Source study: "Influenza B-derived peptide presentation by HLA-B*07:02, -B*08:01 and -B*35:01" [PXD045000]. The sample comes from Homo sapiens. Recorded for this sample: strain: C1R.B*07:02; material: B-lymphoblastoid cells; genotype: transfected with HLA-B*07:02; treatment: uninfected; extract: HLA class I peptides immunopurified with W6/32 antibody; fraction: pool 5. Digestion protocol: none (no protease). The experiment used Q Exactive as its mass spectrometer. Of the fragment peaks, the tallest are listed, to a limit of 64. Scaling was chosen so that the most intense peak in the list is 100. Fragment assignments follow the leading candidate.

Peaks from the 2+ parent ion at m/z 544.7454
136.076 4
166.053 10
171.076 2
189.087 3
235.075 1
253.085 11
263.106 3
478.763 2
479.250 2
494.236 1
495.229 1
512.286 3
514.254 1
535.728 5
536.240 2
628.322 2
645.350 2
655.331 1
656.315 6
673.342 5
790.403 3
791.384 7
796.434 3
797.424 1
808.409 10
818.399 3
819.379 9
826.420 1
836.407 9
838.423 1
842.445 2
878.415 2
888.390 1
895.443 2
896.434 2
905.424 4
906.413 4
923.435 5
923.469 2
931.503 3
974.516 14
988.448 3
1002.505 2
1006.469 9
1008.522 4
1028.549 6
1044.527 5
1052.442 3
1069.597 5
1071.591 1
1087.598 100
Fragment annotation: 136.08 -> immonium Y; 166.05 -> y(1); 189.09 -> y(2)-CH4SO; 235.08 -> y(2)-H2O; 253.09 -> y(2); 645.35 -> a(6); 655.33 -> b(6)-H2O; 656.32 -> b(6)-NH3; 673.34 -> b(6); 808.41 -> a(7); 818.40 -> b(7)-H2O; 819.38 -> b(7)-NH3; 836.41 -> b(7); 895.44 -> a(8); 905.42 -> b(8)-H2O; 906.41 -> b(8)-NH3; 923.44 -> b(8)
Leading candidate: QPRGSFYSM[Oxidation]
Confidence: very likely
Also possible: none in contention
Modified residues: oxidation on M9 | Chemical formula: C47H69N13O15S | Share of listed intensity explained: 30% | Cleavages seen: 3 of 8 | Precursor neutral mass: 1087.476 Da | Stretches of unproven order: Q1-F6